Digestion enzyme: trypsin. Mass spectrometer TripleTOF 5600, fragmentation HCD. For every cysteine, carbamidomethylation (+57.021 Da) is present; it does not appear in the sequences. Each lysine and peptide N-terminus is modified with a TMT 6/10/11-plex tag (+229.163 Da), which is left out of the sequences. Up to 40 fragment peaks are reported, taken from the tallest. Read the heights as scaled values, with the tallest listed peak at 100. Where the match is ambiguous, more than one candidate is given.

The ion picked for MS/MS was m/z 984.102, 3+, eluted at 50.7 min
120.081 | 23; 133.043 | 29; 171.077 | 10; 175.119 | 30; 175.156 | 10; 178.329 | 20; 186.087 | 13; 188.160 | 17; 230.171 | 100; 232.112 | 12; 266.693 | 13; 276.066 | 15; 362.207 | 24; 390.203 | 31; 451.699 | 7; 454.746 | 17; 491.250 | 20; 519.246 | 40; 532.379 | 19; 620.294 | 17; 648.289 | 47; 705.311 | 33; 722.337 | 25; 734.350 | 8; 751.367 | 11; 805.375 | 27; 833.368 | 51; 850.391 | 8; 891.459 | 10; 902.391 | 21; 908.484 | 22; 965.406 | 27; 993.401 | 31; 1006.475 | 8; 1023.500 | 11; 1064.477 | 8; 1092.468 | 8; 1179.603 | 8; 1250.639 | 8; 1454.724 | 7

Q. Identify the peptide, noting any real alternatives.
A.
  CEEGQCVCDEGFAGVDCSEKR - confident, 99%

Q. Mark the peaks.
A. {"F immonium": 120.081, "C(cam) immonium": 133.043, "y1": 175.119, "internal-GQ": 186.087, "whole tag": 230.171, "y2^2+": 266.693, "internal-CD": 276.066, "a1": 362.207, "b1": 390.203, "y5^2+": 454.746, "a2": 491.250, "b2": 519.246, "y2": 532.379, "a3": 620.294, "b3": 648.289, "b4": 705.311, "a5": 805.375, "b5": 833.368, "y5-NH3": 891.459, "y5": 908.484, "a6": 965.406, "b6": 993.401, "a7": 1064.477, "b7": 1092.468, "y8": 1179.603, "y9": 1250.639, "y11": 1454.724}

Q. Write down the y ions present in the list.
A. y1, y2, y5, y8, y9 and y11.

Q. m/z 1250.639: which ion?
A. m/z 1250.639 is y9: the last 9 residues (AGVDCSEKR), charge 1+.

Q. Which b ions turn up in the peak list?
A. b1, b2, b3, b4, b5, b6 and b7.

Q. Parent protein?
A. Tenascin (TNC, P24821), residues 356 to 376.